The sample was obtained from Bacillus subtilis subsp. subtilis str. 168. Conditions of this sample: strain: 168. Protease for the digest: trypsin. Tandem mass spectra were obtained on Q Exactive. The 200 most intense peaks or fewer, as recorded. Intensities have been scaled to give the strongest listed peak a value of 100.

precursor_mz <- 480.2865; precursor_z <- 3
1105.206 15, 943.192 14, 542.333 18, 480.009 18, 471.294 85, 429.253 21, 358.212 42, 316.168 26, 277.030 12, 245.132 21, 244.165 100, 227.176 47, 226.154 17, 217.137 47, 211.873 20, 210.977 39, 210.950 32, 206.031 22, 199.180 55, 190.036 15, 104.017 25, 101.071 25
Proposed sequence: ILMLAAQNILNPK
Probability correct: 0.90
Modified residues: none
Chemical formula: C65H115N17O17S
Calculated monoisotopic mass: 1437.8378 Da
Precursor mass error: -0.1 ppm
Explained intensity: 70%
Bond coverage: 5 of 12
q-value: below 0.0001
Order not shown by the fragments: A6-N11, P12-K13
Annotated peaks: immonium Q 101.071, a2 199.180, LM-CO internal 217.137, y2-H2O 226.154, b2 227.176, y2 244.165, LM internal 245.132, MLA internal 316.168, b3 358.212, LMLA internal 429.253, b4 471.294, b5 542.333